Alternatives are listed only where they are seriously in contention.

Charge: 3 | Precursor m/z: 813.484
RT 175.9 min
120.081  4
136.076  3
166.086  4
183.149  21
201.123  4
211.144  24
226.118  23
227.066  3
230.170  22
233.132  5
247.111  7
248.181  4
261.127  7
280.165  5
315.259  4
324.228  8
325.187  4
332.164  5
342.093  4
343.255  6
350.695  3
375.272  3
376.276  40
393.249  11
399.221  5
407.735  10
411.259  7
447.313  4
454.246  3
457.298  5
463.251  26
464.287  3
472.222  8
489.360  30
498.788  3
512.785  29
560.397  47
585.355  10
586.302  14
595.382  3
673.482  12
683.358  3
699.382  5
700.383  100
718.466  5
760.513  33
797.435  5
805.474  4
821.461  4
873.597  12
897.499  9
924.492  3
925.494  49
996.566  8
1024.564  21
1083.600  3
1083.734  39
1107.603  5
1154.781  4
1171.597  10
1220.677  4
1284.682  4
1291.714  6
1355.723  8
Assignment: (tmt)-INQDPQVM(ox)LAPLISIALK(tmt)
Posterior probability: 0.99
Next best: -
Monoisotopic mass: 2437.4384 Da | Intensity explained: 79% | Backbone bonds with an ion: 16 of 17 | Measured neutral mass: 2437.430 Da
Peak assignments: [(376.276, "y1 +K(tmt)"), (489.360, "y2 +L"), (560.397, "y3 +A"), (673.482, "y4 +I"), (760.513, "y5 +S"), (873.597, "y6 +I"), (1083.734, "y8 +PL"), (1154.781, "y9 +A"), (343.255, "b1 +(tmt)-I"), (457.298, "b2 +N"), (585.355, "b3 +Q"), (700.383, "b4 +D"), (797.435, "b5 +P"), (925.494, "b6 +Q"), (1024.564, "b7 +V"), (1171.597, "b8 +M(ox)"), (1284.682, "b9 +L"), (1355.723, "b10 +A"), (683.358, "b4-NH3"), (1107.603, "b8-CH4SO"), (1220.677, "b9-CH4SO"), (1291.714, "b10-CH4SO"), (315.259, "a1"), (897.499, "a6"), (996.566, "a7"), (183.149, "int PL-CO"), (201.123, "int IS"), (211.144, "int PL"), (226.118, "int PQ"), (233.132, "int M(ox)L-CO"), (247.111, "int VM(ox)"), (261.127, "int M(ox)L"), (324.228, "int PLI"), (325.187, "int PQV"), (332.164, "int M(ox)LA"), (411.259, "int PLIS"), (472.222, "int PQVM(ox)"), (595.382, "int PLISIA"), (230.170, "whole tag")]

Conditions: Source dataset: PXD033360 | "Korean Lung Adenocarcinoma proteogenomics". Sample source (organism): Homo sapiens. Sample conditions: material: lung tissue; clinical group: never-smoker lung adenocarcinoma without EGFR or ALK alteration; extract: tryptic peptides, high-pH reversed-phase fraction, global proteome; fraction: 3. The sample was digested using trypsin. Instrument = Q Exactive; fragmentation = HCD.